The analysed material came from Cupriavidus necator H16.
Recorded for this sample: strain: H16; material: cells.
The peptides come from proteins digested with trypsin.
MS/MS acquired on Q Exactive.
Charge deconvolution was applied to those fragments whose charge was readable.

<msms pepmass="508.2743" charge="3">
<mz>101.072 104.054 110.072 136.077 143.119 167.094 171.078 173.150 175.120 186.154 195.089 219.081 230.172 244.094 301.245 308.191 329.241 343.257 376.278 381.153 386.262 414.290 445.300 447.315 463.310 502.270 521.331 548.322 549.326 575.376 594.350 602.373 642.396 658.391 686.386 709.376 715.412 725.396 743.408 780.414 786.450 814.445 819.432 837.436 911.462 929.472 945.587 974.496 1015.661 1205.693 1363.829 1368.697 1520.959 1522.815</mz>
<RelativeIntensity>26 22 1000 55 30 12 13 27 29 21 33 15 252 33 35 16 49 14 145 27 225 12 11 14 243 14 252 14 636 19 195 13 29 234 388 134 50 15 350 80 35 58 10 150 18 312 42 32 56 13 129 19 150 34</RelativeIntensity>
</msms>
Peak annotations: 104.054 = imm(M); 110.072 = imm(H); 136.077 = imm(Y); 167.094 = internal HG-CO; 195.089 = internal HG; 219.081 = internal MS; 230.172 = intact tag; 244.094 = internal GAD; 301.245 = a1; 329.241 = b1; 376.278 = y1; 381.153 = internal HGAD; 386.262 = b2; 445.300 = y2-H2O; 463.310 = y2; 502.270 = precursor-H2O³⁺; 521.331 = a3; 549.326 = b3; 594.350 = y3; 658.391 = a4; 686.386 = b4; 709.376 = y4; 715.412 = a5; 725.396 = b5-H2O; 743.408 = b5; 780.414 = y5; 786.450 = a6; 814.445 = b6; 819.432 = y6-H2O; 837.436 = y6; 911.462 = b7-H2O; 929.472 = b7; 974.496 = y7; 1522.815 = precursor
Call: [+229.1629]-VGYHGADMSK[+229.1629]
Match confidence: very strong, 99%
Chemical formula: C61[13C]8H109N15[15N]2O19S
Cleavages seen: 9 of 9
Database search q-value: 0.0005
Protein's organism: Cupriavidus necator